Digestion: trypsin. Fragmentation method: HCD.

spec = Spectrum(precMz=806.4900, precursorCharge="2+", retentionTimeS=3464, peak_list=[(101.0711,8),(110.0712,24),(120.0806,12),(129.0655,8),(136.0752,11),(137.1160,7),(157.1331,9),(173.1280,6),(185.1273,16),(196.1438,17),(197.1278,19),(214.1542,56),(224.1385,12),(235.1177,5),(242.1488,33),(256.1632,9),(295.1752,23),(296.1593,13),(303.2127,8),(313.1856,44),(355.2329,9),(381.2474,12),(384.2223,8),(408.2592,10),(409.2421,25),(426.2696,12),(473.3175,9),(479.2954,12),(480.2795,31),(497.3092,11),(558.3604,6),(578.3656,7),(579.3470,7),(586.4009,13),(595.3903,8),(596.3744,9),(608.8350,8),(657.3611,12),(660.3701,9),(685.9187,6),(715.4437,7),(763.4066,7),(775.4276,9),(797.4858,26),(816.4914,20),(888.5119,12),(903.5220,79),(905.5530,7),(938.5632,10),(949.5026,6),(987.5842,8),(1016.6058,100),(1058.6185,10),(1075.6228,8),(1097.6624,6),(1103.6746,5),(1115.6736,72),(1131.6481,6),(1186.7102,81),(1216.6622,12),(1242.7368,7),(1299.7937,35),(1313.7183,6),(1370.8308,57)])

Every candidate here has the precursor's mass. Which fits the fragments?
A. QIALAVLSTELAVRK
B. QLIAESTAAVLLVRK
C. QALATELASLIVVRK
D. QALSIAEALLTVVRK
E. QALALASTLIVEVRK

The answer is QIALAVLSTELAVRK, option A. The b and y ions that match come to 17 for A, 7 for B, 4 for C, 3 for D and 6 for E.

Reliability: 99%
Ion assignments: 1016.6058 [y9]; 1186.7102 [y11]; 903.5220 [y8]; 1115.6736 [y10]; 1370.8308 [y13]; 214.1542 [a2]; 313.1856 [b3]; 1299.7937 [y12]; 242.1488 [b2]; 480.2795 [b5-NH3]; 797.4858 [parent-H2O++]; 409.2421 [b4-NH3]; 295.1752 [b3-H2O]; 816.4914 [y7]; 185.1273 [IA internal]; 296.1593 [b3-NH3]; 586.4009 [y5]; 224.1385 [b2-H2O]; 426.2696 [b4]; 479.2954 [b5-H2O]; 497.3092 [b5]; 408.2592 [b4-H2O]; 355.2329 [ALAV internal]; 157.1331 [IA-CO internal]; 596.3744 [b6]; 473.3175 [y4]; 256.1632 [ALA internal]; 101.0711 [a1]; 303.2127 [y2]; 715.4437 [y6]; 579.3470 [b6-NH3]; 578.3656 [b6-H2O]; 685.9187 [y13++]; 1097.6624 [y10-H2O]